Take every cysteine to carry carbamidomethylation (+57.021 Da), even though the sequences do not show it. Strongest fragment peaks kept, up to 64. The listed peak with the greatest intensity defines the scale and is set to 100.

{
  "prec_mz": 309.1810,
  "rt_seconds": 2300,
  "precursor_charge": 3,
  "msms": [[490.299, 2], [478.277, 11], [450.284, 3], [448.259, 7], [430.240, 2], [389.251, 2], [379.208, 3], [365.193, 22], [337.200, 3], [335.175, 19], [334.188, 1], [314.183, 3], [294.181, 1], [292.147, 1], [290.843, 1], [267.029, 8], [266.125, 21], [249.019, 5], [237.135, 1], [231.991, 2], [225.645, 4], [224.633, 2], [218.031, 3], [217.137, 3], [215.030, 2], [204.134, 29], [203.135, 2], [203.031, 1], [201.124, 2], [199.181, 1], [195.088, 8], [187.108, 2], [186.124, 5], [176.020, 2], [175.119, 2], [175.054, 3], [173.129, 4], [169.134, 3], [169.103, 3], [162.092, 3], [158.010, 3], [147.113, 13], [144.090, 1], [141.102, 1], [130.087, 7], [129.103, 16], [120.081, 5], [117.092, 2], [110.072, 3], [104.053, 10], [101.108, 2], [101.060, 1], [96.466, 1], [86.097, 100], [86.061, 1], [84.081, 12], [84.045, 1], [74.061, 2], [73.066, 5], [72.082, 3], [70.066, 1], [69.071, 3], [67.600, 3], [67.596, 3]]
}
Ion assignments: y1 at 147.113, y1^2 at 74.061, y2 at 204.134, y3 at 335.175, y4 at 448.259, y4^2 at 224.633, b2 at 195.088, b3 at 266.125, b4 at 365.193, b5 at 478.277, y1-H2O at 129.103, y1-NH3 at 130.087, y2-H2O at 186.124, y2-NH3 at 187.108, a4 at 337.200, a5 at 450.284, immonium V at 72.082, immonium K-NH3 at 84.081, immonium L/I at 86.097, immonium K at 101.108, immonium M at 104.053, immonium H at 110.072
Putative peptide: GHAVILMGK (99%)
Elemental formula: C41H72N12O10S | Calculated monoisotopic mass: 924.5215 Da | Bond coverage: 7 of 8

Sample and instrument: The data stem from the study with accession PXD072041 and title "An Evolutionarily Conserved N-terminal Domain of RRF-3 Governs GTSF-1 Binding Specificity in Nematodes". The study covers Caenorhabditis briggsae and Pristionchus pacificus. Experimental condition: material: whole animals (gravid adults); genotype: wild type; treatment: IgG control (rabbit IgG); time: adult; extract: immunoprecipitation. The digesting enzyme was trypsin. Run on Q Exactive Plus, fragmented with HCD.